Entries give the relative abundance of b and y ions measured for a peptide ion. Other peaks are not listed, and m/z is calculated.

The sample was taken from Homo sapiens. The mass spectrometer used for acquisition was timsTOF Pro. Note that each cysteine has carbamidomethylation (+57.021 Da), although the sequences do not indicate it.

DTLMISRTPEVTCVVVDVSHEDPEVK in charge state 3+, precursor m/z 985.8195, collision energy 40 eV
<peaks>
(246.181,65) [y_2]
(409.215,100) [b_7(2+)]
(472.277,57) [y_4]
(851.929,63) [b_15(2+)]
(940.437,42) [y_8]
(1185.077,74) [b_21(2+)]
(1243.635,24) [b_11]
(1253.601,44) [y_11]
(1352.669,21) [y_12]
</peaks>

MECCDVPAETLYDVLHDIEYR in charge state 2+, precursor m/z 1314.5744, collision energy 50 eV
<peaks>
(695.336,100) [y_5]
(696.179,80) [b_5]
(795.247,25) [b_6]
(1193.427,57) [b_10]
(1306.511,93) [b_11]
</peaks>

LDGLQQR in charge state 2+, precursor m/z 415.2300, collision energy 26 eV
<peaks>
(229.118,43) [b_2]
(286.140,100) [b_3]
(431.236,35) [y_3]
(544.320,53) [y_4]
(601.342,76) [y_5]
(716.369,87) [y_6]
</peaks>